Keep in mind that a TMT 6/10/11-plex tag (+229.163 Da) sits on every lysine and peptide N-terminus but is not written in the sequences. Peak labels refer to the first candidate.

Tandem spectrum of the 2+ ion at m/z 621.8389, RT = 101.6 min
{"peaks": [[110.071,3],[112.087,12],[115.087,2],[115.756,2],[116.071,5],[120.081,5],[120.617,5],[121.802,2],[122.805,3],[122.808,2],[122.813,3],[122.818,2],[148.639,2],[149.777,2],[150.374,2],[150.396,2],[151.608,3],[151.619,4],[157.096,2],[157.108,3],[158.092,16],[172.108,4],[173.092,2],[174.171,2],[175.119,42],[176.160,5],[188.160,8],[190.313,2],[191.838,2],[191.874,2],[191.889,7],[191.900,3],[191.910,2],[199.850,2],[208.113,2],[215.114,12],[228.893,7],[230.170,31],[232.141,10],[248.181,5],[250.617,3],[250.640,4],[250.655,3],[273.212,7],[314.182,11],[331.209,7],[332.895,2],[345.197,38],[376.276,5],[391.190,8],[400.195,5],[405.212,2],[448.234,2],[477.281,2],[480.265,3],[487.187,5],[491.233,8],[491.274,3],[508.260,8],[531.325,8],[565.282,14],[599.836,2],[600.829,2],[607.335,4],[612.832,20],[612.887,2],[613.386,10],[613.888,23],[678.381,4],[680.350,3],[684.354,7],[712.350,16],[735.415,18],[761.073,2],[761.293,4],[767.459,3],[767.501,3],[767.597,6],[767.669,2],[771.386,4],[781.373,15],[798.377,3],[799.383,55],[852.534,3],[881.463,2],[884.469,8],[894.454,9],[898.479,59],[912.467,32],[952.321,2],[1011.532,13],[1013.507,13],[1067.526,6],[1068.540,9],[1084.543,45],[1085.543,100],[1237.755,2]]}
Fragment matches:
112.087	imm. R-NH3
120.081	imm. F
157.096	int. VG
157.108	y1-H2O
158.092	y1-NH3
175.119	y1
215.114	y2-NH3
230.170	intact tag
232.141	y2
314.182	y3-NH3
331.209	y3
345.197	b1
405.212	int. GFSI
480.265	a2
508.260	b2
531.325	y5
565.282	b3
612.832	precursor-H2O^2
684.354	a4
712.350	b4
735.415	y7
771.386	a5
781.373	b5-H2O
799.383	b5
884.469	a6
894.454	b6-H2O
898.479	y8
912.467	b6
1011.532	b7
What it could be:
- DYGFSIVGR | high, 99%
Mass error: +2.0 ppm; Matched intensity: 54%; Backbone bonds with an ion: 8 of 8; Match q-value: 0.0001; Neutral mass: 1241.663 Da

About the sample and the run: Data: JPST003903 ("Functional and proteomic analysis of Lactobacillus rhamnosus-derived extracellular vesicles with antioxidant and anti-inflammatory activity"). The origin of the sample is Lacticaseibacillus rhamnosus. Recorded for this sample: strain: BS-Pro-8 (KCTC 15876BP); material: bacterial vesicles (extracellular vesicles and cell-derived vesicles, pooled); method: TMT 6-plex, nano-LC C18, Orbitrap Exploris 480; tmt channels: extracellular vesicles and cell-derived vesicles. The protein sample was treated with trypsin for digestion. Ions fragmented via HCD.